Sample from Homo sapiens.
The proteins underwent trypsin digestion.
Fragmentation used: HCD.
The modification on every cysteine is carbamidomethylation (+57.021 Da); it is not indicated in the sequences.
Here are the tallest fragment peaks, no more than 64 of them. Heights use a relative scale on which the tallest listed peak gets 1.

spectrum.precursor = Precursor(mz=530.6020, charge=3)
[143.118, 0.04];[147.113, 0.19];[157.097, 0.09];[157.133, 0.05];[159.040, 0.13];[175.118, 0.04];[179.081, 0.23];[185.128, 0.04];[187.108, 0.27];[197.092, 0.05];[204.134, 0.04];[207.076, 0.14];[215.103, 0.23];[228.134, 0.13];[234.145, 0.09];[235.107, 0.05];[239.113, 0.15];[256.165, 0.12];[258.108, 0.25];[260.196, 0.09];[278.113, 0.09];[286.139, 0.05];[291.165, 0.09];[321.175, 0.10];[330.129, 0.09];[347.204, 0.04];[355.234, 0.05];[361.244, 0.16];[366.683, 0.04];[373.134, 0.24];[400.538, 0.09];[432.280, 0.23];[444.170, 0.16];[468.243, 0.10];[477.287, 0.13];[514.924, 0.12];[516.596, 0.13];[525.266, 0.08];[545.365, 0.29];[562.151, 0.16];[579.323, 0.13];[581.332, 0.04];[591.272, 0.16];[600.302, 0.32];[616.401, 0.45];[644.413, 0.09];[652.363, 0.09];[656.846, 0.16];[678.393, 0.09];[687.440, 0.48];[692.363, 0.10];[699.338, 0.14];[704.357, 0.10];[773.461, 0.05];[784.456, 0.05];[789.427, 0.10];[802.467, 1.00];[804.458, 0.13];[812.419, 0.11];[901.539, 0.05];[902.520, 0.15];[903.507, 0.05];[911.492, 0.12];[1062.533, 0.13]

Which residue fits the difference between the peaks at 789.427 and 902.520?
The gap is 113.093, which matches leucine or isoleucine (L/I), residue mass 113.084.

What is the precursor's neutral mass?
1588.784 Da [(m/z − 1.00728) × 3].

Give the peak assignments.
600.302 y10++; 179.081 a1; 147.113 y1; 656.846 y11++; 902.520 y8; 207.076 b1; 1062.533 y9; 468.243 y4; 789.427 y7; 321.175 y3; 692.363 y12++; 278.113 b2; 400.538 y10+++; 291.165 y5++; 652.363 y6; 234.145 y2; 581.332 y5

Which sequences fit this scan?
(carb)-YAIHCIHAIFSSK (prob. 0.99)